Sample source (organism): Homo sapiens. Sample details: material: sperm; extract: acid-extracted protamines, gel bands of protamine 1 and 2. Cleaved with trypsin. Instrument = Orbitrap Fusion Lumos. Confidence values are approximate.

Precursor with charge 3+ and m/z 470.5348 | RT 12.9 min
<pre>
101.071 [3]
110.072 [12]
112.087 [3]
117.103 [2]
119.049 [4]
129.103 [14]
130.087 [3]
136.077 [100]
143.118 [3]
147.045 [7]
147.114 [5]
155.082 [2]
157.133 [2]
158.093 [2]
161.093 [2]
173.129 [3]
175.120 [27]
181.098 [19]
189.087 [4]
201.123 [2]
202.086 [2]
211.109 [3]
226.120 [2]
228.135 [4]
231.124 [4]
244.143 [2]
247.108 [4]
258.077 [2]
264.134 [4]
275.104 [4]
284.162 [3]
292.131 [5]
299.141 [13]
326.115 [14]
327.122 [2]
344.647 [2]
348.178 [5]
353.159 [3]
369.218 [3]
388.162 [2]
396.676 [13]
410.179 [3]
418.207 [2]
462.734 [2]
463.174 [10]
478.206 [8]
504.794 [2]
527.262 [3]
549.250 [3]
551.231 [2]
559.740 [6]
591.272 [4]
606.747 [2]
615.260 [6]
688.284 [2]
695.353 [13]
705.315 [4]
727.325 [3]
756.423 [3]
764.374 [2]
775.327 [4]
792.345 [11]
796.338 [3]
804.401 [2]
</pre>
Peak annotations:
175.120	y1
326.115	y2
463.174	y3
591.272	y4
705.315	y5
353.159	y5++
792.345	y6
396.676	y6++
478.206	y7++
559.740	y8++
292.131	b2
158.093	y1-NH3
688.284	y5-NH3
344.647	y5-NH3++
775.327	y6-NH3
388.162	y6-NH3++
551.231	y8-NH3++
615.260	y9-NH3++
275.104	b2-NH3
264.134	a2
101.071	immonium Q
110.072	immonium H
112.087	immonium R-NH3
136.077	immonium Y
Suggested sequence: YQYYSNKHC(triox)R (prob. 90%)
Modifications: trioxidation on C9 | Calculated monoisotopic mass: 1408.5830 Da | Precursor error: -0.3 ppm | Matched intensity: 61% | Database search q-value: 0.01 | Species: Homo sapiens | Order not fixed by the main ion series: Y1-Q2